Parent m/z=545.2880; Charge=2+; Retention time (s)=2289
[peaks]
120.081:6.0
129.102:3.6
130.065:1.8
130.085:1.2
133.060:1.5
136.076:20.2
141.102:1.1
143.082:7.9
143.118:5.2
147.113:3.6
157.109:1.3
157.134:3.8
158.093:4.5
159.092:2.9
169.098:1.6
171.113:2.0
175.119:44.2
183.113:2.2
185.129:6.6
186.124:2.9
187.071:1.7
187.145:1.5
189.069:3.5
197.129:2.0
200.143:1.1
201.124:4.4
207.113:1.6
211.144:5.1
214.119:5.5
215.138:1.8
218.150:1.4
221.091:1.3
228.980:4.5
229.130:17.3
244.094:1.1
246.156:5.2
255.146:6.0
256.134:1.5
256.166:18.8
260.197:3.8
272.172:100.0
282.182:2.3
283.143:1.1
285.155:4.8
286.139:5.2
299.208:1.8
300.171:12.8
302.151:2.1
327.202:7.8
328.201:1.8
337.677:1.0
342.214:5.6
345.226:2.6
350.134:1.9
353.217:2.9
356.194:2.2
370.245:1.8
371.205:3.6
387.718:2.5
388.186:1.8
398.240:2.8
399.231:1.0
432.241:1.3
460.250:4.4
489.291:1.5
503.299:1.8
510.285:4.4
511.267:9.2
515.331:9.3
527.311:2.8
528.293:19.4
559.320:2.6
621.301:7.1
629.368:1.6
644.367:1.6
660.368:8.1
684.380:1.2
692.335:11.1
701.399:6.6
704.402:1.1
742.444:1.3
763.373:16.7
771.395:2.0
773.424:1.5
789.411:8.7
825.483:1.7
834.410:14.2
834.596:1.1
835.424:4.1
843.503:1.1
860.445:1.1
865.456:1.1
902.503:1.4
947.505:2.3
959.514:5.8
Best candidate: AALAAAFSDPR
Reliability: 99%
Mods: none; Chemical formula: C48H76N14O15; Error: -0.0 ppm; Intensity explained: 51%; Bonds covered: 7 of 10; Observed mass: 1088.561 Da; Residues whose order the peaks leave open: F7-D9
Explained peaks: 175.119 = y1 +R | 272.172 = y2 +P | 621.301 = y5 +FSD | 692.335 = y6 +A | 763.373 = y7 +A | 834.410 = y8 +A | 947.505 = y9 +L | 143.082 = b2 +AA | 256.166 = b3 +L | 327.202 = b4 +A | 398.240 = b5 +A | 157.109 = y1-H2O | 158.093 = y1-NH3 | 255.146 = y2-NH3 | 302.151 = y5-H2O^2 | 299.208 = a4 | 370.245 = a5 | 157.134 = internal-AL-CO | 185.129 = internal-AL | 214.119 = internal-AAA | 350.134 = internal-FSD | 120.081 = imm. F
Probable second peptide in the scan: MGIETVAVDR [z=2] - 189.069 = b2 | 460.250 = y4 | 559.320 = y5 | 660.368 = y6 | 789.411 = y7 | 959.514 = y9

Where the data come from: Recorded for this sample: organism: Metallosphaera javensis; material: whole cells; treatment: none (host monoculture). Proteolysis was carried out with trypsin. The peptide ions were fragmented by HCD; the mass spectrometer was Orbitrap Exploris 480.